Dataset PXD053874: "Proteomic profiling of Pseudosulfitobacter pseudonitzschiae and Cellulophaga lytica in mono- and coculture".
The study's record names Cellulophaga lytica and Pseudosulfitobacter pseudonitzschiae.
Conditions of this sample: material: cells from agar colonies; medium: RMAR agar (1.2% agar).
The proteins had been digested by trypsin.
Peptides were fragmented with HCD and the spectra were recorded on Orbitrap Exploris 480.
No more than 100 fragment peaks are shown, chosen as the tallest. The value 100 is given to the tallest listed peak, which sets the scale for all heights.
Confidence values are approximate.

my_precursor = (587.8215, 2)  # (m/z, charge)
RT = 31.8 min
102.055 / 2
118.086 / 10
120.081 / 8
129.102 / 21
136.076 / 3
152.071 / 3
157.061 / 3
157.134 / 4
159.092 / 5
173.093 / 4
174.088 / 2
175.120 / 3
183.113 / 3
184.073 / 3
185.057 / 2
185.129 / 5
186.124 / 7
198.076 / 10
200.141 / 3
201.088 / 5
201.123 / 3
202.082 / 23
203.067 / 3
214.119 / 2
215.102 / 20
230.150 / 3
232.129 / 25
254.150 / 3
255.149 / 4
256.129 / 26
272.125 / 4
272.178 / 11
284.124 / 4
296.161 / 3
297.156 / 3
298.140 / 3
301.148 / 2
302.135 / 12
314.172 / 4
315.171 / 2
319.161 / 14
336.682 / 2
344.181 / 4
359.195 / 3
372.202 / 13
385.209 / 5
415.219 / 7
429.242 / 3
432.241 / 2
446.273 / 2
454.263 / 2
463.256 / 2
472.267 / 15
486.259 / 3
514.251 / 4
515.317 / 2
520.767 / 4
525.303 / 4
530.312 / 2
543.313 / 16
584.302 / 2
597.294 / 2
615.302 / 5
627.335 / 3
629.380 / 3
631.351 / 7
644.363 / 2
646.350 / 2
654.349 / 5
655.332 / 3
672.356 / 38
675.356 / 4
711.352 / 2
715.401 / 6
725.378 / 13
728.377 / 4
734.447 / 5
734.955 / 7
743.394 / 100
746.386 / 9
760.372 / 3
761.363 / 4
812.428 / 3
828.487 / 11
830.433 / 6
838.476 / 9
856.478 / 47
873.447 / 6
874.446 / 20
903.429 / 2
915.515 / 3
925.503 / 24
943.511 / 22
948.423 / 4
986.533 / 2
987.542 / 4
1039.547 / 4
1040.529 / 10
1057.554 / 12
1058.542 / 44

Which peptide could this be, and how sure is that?
KTELAEALSNV, 99%

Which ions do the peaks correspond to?
imm. E at 102.055, y1 at 118.086, LA-CO internal at 157.134, AE-CO internal at 173.093, SN-CO internal at 174.088, LS-H2O internal at 183.113, SN-H2O internal at 184.073, LA internal at 185.129, AE internal at 201.088, LS internal at 201.123, SN internal at 202.082, y2-H2O at 214.119, y2-NH3 at 215.102, b2 at 230.150, y2 at 232.129, AEA internal at 272.125, ELA-H2O internal at 296.161, y3-H2O at 301.148, y3-NH3 at 302.135, ELA internal at 314.172, y3 at 319.161, b6++ at 336.682, TEL internal at 344.181, b3 at 359.195, b7++ at 372.202, LAEA internal at 385.209, y4-NH3 at 415.219, y4 at 432.241, b4-H2O at 454.263, b9-H2O++ at 463.256, y5-NH3 at 486.259, a5 at 515.317, b10-NH3++ at 520.767, b5-H2O at 525.303, b5 at 543.313, y6-NH3 at 615.302, a6 at 644.363, b6-H2O at 654.349, b6-NH3 at 655.332, b6 at 672.356, a7 at 715.401, b7-H2O at 725.378, b7 at 743.394, a8 at 828.487, b8 at 856.478, a9 at 915.515, b9-H2O at 925.503, b9 at 943.511, b10-H2O at 1039.547, b10-NH3 at 1040.529, b10 at 1057.554

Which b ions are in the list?
b2, b3, b5, b6, b7, b8, b9 and b10.

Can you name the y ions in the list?
y1, y2, y3 and y4.